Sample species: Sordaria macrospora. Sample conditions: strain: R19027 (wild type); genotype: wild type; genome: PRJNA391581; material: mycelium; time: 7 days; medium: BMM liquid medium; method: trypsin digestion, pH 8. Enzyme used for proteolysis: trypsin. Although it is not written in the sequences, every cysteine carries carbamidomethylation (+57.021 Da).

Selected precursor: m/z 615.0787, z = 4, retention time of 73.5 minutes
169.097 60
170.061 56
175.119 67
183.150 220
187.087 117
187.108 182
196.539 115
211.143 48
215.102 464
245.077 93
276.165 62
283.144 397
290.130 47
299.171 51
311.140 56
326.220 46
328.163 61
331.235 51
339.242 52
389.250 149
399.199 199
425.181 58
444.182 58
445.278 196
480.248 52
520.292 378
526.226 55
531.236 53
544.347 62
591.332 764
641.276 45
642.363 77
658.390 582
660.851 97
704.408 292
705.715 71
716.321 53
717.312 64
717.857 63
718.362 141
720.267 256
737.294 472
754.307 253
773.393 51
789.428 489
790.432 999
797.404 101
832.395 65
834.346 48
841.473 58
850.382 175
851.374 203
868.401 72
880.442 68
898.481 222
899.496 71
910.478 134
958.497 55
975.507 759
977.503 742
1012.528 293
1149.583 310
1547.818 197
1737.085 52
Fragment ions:
ion	m/z
y5	591.332
b2	215.102
y4	520.292
y10	1149.583
y9	1012.528
y6	704.408
y8	898.481
b7++	399.199
y14	1547.818
a2	187.108
y3	389.250
b8	910.478
b7	797.404
y1	175.119
y13++	717.857
y2	276.165
y7	841.473
Matches: {"VDEPIKDILDGIHNGHIAMLTR": "99%"}
Modifications: none; Molecular formula: C107H177N31O33S; Calculated mass: 2456.2846 Da; Error: +0.5 ppm; Bond coverage: 14 of 21; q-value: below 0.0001; Protein: Fatty acid synthase subunit beta (SMACR_00840, A0A8S8ZKQ6); Position in protein: 1080-1101; Protein's organism: Sordaria macrospora; Residues the ladder does not order: V1-D2, E3-D7, D10-I12
Likely also present: YFNTNNIWMNVNAIK [z=3] - b2 311.140, y3 331.235, b3 425.181, y4 445.278, b4 526.226, y5 544.347, y6 658.390, b6 754.307, y7 789.428, y8 975.507